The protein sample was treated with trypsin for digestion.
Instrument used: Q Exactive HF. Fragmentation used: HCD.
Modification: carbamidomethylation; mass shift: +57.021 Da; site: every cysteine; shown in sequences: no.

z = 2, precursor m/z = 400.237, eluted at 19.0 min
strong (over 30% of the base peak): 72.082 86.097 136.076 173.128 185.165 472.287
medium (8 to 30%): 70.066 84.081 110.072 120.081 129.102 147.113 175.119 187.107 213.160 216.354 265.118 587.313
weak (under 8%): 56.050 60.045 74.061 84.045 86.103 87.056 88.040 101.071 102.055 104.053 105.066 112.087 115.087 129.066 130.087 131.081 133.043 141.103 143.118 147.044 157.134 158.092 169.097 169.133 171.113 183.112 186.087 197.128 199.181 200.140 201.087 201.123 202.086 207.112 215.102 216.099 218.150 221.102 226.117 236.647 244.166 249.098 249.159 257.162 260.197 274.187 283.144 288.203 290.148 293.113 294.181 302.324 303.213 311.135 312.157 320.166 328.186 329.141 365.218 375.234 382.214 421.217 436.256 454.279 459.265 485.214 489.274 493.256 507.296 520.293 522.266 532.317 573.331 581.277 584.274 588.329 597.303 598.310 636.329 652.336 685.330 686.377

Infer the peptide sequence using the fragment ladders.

With m/z 400.237 and charge 2+, the precursor has a neutral mass of 798.459 Da.

y ions in order from the C-terminus, measured from water plus a proton (19.018):
y1 175.119: +156.101 = R
y2 274.187: +99.068 = V
y3 375.234: +101.047 = T
y4 472.287: +97.053 = P
y5 587.313: +115.026 = D
y6 686.377: +99.064 = V
Between the last y ion and the whole peptide (MH+): 113.09 = L/I

b series, reading in from the N-terminus, initial value a proton (1.007):
b2 213.160: +212.153 = a gap (could be L/I + V, in either order)
b3 328.186: +115.026 = D

With a calculated mass of 798.460 Da, LVDPTVR is the matched peptide. The mass differences alone cannot distinguish L from I.

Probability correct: 99%
Peak assignments:
y1: 175.119
y2: 274.187
y3: 375.234
y4: 472.287
y4^2: 236.647
y5: 587.313
y6: 686.377
b2: 213.160
b3: 328.186
y1-NH3: 158.092
y2-NH3: 257.162
y4-H2O: 454.279
a2: 185.165
internal TV-CO: 173.128
internal TV-H2O: 183.112
internal VD-CO: 187.107
internal TV: 201.123
internal VD: 215.102
internal VDP: 312.157
immonium P: 70.066
immonium V: 72.082
immonium T: 74.061
immonium L/I: 86.097
immonium D: 88.040
immonium R-NH3: 112.087